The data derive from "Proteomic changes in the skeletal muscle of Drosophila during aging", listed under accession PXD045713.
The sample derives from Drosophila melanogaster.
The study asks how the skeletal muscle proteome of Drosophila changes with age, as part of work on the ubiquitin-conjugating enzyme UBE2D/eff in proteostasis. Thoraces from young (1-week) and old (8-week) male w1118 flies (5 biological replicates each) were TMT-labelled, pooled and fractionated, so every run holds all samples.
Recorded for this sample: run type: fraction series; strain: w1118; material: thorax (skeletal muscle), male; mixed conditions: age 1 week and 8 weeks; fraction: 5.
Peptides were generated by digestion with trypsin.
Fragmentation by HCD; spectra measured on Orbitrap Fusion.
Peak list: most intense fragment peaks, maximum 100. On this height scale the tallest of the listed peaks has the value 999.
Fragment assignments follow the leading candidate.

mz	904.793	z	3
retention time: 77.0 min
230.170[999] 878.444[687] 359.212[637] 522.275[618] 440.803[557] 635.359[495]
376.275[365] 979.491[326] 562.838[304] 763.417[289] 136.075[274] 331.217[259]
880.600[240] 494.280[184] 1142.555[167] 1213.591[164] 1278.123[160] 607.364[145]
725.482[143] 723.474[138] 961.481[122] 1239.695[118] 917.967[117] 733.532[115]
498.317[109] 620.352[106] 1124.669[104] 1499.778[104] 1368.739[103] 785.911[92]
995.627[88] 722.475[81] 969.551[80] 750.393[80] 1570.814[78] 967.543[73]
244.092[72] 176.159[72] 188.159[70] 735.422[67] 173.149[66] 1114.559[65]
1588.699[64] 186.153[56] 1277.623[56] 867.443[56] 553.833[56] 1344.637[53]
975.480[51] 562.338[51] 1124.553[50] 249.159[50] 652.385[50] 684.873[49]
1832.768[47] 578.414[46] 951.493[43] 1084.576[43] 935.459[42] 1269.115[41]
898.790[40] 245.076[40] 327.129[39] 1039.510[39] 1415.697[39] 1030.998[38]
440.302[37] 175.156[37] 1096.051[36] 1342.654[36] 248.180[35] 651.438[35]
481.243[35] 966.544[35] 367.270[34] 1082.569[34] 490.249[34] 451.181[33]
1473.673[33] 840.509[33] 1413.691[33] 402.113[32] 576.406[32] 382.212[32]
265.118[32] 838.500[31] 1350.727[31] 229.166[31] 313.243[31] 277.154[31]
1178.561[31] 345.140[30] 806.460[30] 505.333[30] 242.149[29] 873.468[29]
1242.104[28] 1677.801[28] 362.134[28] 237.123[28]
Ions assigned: 376.275 is y1 +K[TMT6plex] | 733.532 is y2 +K[TMT6plex] | 367.270 is y2^2 | 880.600 is y3 +F | 440.803 is y3^2 | 995.627 is y4 +D | 498.317 is y4^2 | 1124.669 is y5 +E | 562.838 is y5^2 | 1239.695 is y6 +D | 620.352 is y6^2 | 1368.739 is y7 +E | 684.873 is y7^2 | 1499.778 is y8 +M | 750.393 is y8^2 | 1570.814 is y9 +A | 785.911 is y9^2 | 867.443 is y10^2 +Y | 917.967 is y11^2 +T | 975.480 is y12^2 +D | 1039.510 is y13^2 +Q | 1096.051 is y14^2 +L | 359.212 is b1 +[TMT6plex]-E | 522.275 is b2 +Y | 635.359 is b3 +L | 763.417 is b4 +Q | 878.444 is b5 +D | 979.491 is b6 +T | 1142.555 is b7 +Y | 1213.591 is b8 +A | 1344.637 is b9 +M | 1473.673 is b10 +E | 1588.699 is b11 +D | 1832.768 is b13 +ED | 553.833 is y5-H2O^2 | 1350.727 is y7-H2O | 1030.998 is y13-NH3^2 | 961.481 is b6-H2O | 1124.553 is b7-H2O | 331.217 is a1 | 494.280 is a2 | 607.364 is a3 | 735.422 is a4 | 951.493 is a6 | 1114.559 is a7 | 898.790 is prec-H2O^3 | 237.123 is internal TY-CO | 242.149 is internal LQ | 244.092 is internal QD | 245.076 is internal ED | 249.159 is internal YL-CO | 265.118 is internal TY | 277.154 is internal YL | 327.129 is internal QDT-H2O | 345.140 is internal QDT | 451.181 is internal DTYA | 505.333 is internal FK[TMT6plex] | 136.075 is imm Y | 230.170 is tag ion
Assignment: [TMT6plex]-EYLQDTYAMEDEDFK[TMT6plex]K[TMT6plex] [very strong]
Modified residues: a TMT 6/10/11-plex tag on the N-terminus, a TMT 6/10/11-plex tag on K15 and a TMT 6/10/11-plex tag on K16
Chemical formula: C113[13C]12H189N22[15N]3O39S
Monoisotopic mass: 2711.3609 Da
Cleavages seen: 15 of 15
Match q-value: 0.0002
From protein: Reticulocalbin-3 (CG9112, Q7K1W8)
Taxon: Drosophila melanogaster
Stretches of unproven order: none